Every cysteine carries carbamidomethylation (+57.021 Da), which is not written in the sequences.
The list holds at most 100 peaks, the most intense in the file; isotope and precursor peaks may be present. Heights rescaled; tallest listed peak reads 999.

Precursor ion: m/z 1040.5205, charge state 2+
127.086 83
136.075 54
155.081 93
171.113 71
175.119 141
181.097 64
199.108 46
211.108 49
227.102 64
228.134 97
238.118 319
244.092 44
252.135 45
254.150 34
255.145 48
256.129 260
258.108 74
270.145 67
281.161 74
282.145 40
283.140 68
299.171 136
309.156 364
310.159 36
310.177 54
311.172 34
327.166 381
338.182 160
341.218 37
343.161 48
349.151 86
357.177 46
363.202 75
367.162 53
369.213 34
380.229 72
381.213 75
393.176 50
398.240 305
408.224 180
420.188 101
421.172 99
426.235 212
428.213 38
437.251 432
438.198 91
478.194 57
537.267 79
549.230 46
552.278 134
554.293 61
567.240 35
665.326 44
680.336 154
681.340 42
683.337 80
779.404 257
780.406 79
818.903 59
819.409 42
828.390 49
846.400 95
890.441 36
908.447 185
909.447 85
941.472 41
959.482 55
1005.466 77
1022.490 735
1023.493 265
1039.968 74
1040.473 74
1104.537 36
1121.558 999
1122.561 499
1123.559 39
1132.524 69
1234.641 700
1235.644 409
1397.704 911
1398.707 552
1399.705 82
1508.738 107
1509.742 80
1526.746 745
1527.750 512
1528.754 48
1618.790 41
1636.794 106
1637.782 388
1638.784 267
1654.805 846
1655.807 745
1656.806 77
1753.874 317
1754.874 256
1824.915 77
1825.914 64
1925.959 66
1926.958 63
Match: GPTAVQEYIVNEVQDVYR (prob. 99%)
Chemical formula: C92H142N24O31 | Monoisotopic mass: 2079.0273 Da | Precursor mass error: -0.4 ppm | Share of listed intensity explained: 91% | Cleavages seen: 16 of 17 | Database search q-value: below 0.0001 | Taxon: Prevotella intermedia | Observed mass: 2079.026 Da | Stretches of unproven order: G1-P2
Marked peaks: [(175.119, "y1 +R"), (338.182, "y2 +Y"), (437.251, "y3 +V"), (552.278, "y4 +D"), (680.336, "y5 +Q"), (779.404, "y6 +V"), (908.447, "y7 +E"), (1022.490, "y8 +N"), (1121.558, "y9 +V"), (1234.641, "y10 +I"), (1397.704, "y11 +Y"), (1526.746, "y12 +E"), (1654.805, "y13 +Q"), (1753.874, "y14 +V"), (1824.915, "y15 +A"), (1925.959, "y16 +T"), (155.081, "b2 +GP"), (256.129, "b3 +T"), (327.166, "b4 +A"), (426.235, "b5 +V"), (554.293, "b6 +Q"), (683.337, "b7 +E"), (846.400, "b8 +Y"), (959.482, "b9 +I"), (890.441, "y7-H2O"), (1005.466, "y8-NH3"), (1104.537, "y9-NH3"), (1508.738, "y12-H2O"), (1636.794, "y13-H2O"), (1637.782, "y13-NH3"), (818.903, "y13-H2O++"), (238.118, "b3-H2O"), (309.156, "b4-H2O"), (408.224, "b5-H2O"), (537.267, "b6-NH3"), (665.326, "b7-H2O"), (828.390, "b8-H2O"), (941.472, "b9-H2O"), (127.086, "a2"), (228.134, "a3"), (299.171, "a4"), (398.240, "a5"), (171.113, "int. AV"), (181.097, "int. PT-H2O"), (199.108, "int. PT"), (244.092, "int. NE"), (252.135, "int. PTA-H2O"), (258.108, "int. QE"), (270.145, "int. PTA"), (343.161, "int. VNE"), (357.177, "int. VQE"), (369.213, "int. PTAV"), (421.172, "int. QEY"), (428.213, "int. AVQE"), (136.075, "imm(Y)"), (310.159, "b4-H2O isotope"), (681.340, "y5 isotope"), (780.406, "y6 isotope"), (819.409, "y13-H2O++ isotope"), (909.447, "y7 isotope"), (1023.493, "y8 isotope"), (1122.561, "y9 isotope"), (1123.559, "y9 2nd isotope"), (1235.644, "y10 isotope"), (1398.707, "y11 isotope"), (1399.705, "y11 2nd isotope"), (1509.742, "y12-H2O isotope"), (1527.750, "y12 isotope"), (1528.754, "y12 2nd isotope"), (1638.784, "y13-NH3 isotope"), (1655.807, "y13 isotope"), (1656.806, "y13 2nd isotope"), (1754.874, "y14 isotope"), (1825.914, "y15 isotope"), (1926.958, "y16 isotope")]

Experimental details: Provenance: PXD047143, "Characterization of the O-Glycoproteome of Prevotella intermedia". Taxonomy: Prevotella intermedia ATCC 25611 = DSM 20706. Sample details: strain: ATCC 25611. Protease: trypsin. Spectra were acquired on Orbitrap Fusion Lumos.